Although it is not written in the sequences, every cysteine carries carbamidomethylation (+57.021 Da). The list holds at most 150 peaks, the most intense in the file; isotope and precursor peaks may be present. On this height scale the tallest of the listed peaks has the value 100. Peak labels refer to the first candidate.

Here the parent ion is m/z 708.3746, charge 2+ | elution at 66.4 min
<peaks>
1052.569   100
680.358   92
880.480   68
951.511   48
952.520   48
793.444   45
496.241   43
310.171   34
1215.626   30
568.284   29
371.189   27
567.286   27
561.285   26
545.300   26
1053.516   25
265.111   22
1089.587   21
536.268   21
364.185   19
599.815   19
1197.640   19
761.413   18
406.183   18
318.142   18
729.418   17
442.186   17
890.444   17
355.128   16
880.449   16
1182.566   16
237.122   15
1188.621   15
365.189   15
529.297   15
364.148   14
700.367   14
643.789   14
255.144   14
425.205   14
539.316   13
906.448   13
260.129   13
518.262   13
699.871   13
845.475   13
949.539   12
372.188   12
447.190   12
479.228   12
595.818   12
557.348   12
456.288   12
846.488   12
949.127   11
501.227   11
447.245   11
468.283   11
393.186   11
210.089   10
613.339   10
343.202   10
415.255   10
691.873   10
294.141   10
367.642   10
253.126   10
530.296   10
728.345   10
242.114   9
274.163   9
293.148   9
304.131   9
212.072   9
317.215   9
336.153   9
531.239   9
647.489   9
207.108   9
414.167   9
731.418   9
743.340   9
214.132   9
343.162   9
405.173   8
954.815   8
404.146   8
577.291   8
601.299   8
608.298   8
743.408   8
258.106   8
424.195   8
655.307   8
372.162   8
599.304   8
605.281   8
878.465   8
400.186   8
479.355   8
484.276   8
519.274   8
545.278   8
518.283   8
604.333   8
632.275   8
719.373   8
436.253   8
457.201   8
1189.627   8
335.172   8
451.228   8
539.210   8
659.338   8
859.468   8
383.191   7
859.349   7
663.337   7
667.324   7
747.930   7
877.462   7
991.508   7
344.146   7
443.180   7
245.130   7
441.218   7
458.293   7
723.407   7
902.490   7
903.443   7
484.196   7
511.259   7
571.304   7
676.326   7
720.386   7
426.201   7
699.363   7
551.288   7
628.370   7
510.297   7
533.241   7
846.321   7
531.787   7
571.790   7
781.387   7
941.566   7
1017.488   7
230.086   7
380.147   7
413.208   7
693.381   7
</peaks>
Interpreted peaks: 310.171 -> y2 +YK, 425.205 -> y3 +D, 496.241 -> y4 +A, 567.286 -> y5 +A, 680.358 -> y6 +I, 793.444 -> y7 +I, 880.480 -> y8 +S, 951.511 -> y9 +A, 1052.569 -> y10 +T, 1215.626 -> y11 +Y, 364.185 -> b3 +TVY, 536.268 -> b5 +TA, 293.148 -> y2-NH3, 663.337 -> y6-NH3, 599.304 -> y11-H2O++, 599.815 -> y11-NH3++, 518.262 -> b5-H2O, 605.281 -> b6-H2O, 902.490 -> b9-H2O, 699.363 -> p-H2O++, 699.871 -> p-NH3++, 318.142 -> int. YTA-H2O, 336.153 -> int. YTA, 700.367 -> p-NH3++ isotope, 952.520 -> y9 isotope
Peptide call: TVYTASIIAADYK [99%]
PTMs: none | Share of listed intensity explained: 35% | Cleavages seen: 10 of 12 | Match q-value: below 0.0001 | From protein: ABC1 family protein C10F6.14c (SPAC10F6.14c, O42653) | Residues: 79-91 | Species: Schizosaccharomyces pombe | Order not fixed by the main ion series: T1-V2, Y12-K13
Probable co-eluting peptide: AYEYESIDDALK/2 at m/z 708.83, with 364.148 -> b3, 561.285 -> y5, 890.444 -> y8, 1053.516 -> y9

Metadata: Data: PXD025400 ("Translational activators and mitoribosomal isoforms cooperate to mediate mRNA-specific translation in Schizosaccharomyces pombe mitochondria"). organism=Schizosaccharomyces pombe 927. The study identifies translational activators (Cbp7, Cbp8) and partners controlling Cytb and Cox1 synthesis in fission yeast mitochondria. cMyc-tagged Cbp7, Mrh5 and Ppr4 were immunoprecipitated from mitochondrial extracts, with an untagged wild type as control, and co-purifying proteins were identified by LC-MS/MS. Sample conditions: material: mitochondria; extract: anti-cMyc immunoprecipitate. Digestion of the proteins employed trypsin. MS used: timsTOF Pro.